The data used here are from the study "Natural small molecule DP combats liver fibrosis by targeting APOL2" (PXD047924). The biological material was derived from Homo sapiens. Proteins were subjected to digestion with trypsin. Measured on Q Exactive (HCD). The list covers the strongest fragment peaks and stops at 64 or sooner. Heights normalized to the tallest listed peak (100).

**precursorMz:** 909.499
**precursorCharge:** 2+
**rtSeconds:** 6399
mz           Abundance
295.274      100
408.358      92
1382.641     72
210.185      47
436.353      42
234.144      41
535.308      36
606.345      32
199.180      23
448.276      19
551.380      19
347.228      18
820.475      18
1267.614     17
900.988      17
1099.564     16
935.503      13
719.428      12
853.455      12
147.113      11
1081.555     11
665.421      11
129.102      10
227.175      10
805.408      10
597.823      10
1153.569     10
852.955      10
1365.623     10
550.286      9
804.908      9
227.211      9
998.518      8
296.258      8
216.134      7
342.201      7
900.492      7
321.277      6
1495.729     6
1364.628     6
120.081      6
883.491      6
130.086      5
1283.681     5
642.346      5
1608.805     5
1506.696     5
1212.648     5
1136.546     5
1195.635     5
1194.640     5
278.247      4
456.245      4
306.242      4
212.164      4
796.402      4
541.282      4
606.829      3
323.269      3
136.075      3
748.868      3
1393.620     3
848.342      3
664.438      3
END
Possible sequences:
* LKLLDNWDTLASTLSK: 98%
Modified residues: none; Formula: C82H136N20O26; Share of listed intensity explained: 40%; Bonds covered: 10 of 15; Protein: Apolipoprotein A-I (APOA1, P15497); Position in protein: 67-82; Observed mass: 1816.983 Da
Peak annotations: 129.102 (y1-H2O+); 130.086 (y1-NH3+); 147.113 (y1+); 216.134 (y2-H2O+); 234.144 (y2+); 342.201 (internal LLD); 347.228 (y3+); 448.276 (y4+); 456.245 (internal LLDN); 535.308 (y5+); 541.282 (b9-H2O++); 550.286 (b9++); 597.823 (b10-H2O++); 606.345 (y6+); 606.829 (b10++); 642.346 (b11++); 719.428 (y7+); 820.475 (y8+); 852.955 (y15++); 853.455 (y15++ iso1); 883.491 (b7+); 900.492 (parent-H2O++); 900.988 (parent-NH3++); 935.503 (y9+); 998.518 (b8+); 1081.555 (b9-H2O+); 1099.564 (b9+); 1194.640 (b10-H2O+); 1195.635 (b10-NH3+); 1212.648 (b10+); 1283.681 (b11+)